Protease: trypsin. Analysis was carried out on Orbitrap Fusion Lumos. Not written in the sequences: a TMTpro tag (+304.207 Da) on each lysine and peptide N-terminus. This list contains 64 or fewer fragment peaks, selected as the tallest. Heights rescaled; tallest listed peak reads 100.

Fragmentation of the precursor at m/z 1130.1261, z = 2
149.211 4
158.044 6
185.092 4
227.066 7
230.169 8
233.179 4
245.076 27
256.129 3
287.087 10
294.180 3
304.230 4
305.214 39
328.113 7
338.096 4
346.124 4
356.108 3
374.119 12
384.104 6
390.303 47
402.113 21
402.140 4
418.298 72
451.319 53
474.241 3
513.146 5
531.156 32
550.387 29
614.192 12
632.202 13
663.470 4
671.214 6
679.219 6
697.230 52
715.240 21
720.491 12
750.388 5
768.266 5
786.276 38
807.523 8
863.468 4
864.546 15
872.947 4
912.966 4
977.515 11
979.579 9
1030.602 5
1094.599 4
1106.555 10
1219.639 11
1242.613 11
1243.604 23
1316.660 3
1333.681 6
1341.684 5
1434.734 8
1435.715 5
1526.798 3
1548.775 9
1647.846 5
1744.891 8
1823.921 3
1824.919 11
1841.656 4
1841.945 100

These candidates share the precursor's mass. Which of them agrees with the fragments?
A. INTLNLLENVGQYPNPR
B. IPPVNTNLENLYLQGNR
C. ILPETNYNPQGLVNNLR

Final answer: B, IPPVNTNLENLYLQGNR.

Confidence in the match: 99%
What each peak is:
| m/z | ion |
|---|---|
| 474.241 | y4 |
| 750.388 | y6 |
| 863.468 | y7 |
| 977.515 | y8 |
| 1106.555 | y9 |
| 1219.639 | y10 |
| 1333.681 | y11 |
| 1434.734 | y12 |
| 1548.775 | y13 |
| 1647.846 | y14 |
| 1744.891 | y15 |
| 872.947 | y15^2+ |
| 1841.945 | y16 |
| 418.298 | b1 |
| 1316.660 | y11-NH3 |
| 1823.921 | y16-H2O |
| 1824.919 | y16-NH3 |
| 912.966 | y16-NH3^2+ |
| 390.303 | a1 |
| 294.180 | internal PPV |
| 305.214 | intact tag |